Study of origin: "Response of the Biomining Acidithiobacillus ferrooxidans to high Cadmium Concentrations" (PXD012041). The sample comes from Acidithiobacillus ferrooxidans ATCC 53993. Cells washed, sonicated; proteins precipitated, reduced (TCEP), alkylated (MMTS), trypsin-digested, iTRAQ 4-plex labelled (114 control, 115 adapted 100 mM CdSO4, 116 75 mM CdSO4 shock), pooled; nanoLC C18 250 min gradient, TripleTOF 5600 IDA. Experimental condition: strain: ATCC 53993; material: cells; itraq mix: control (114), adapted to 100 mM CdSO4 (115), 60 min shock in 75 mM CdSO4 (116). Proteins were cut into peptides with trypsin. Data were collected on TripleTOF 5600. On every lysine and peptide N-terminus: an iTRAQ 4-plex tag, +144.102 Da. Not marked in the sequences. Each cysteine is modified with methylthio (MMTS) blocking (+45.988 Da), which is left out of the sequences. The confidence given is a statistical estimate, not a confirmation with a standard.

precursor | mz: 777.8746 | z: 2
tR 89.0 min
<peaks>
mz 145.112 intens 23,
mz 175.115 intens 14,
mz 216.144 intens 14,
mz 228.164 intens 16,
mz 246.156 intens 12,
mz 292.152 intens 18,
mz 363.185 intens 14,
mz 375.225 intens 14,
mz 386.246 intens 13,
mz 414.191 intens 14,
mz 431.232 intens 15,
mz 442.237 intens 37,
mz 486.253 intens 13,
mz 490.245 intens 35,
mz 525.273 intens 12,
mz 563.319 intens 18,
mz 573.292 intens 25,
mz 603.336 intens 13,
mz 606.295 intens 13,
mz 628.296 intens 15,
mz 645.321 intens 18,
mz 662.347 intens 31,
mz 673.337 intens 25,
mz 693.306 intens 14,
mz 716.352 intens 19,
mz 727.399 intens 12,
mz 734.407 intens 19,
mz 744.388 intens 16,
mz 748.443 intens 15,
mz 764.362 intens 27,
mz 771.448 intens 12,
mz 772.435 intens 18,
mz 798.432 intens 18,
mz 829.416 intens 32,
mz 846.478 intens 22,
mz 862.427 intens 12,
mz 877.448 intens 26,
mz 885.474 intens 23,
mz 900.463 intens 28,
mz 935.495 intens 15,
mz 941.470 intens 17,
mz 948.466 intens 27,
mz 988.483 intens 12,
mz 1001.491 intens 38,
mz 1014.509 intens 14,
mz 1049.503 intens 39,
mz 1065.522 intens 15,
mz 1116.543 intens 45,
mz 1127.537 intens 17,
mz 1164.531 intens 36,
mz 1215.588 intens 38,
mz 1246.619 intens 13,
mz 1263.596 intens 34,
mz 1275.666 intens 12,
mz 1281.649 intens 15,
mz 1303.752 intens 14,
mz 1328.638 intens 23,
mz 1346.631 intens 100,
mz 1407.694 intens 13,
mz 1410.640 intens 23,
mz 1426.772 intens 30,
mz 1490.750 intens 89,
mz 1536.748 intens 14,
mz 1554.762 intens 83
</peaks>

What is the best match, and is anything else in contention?
M[+15.9949]VDTALAMMGQAR
Certainty: firm, 99%
Not ruled out: none in contention

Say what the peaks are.
175.12 [y(1)], 246.16 [y(2)], 431.23 [y(4)], 693.31 [y(6)], 764.36 [y(7)], 877.45 [y(8)], 948.47 [y(9)], 1049.50 [y(10)], 525.27 [y(10) 2+], 1164.53 [y(11)], 1263.60 [y(12)], 862.43 [b(7)], 442.24 [b(3)-CH4SO], 727.40 [b(6)-CH4SO]

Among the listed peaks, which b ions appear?
b7.

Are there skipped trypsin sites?
No missed cleavages.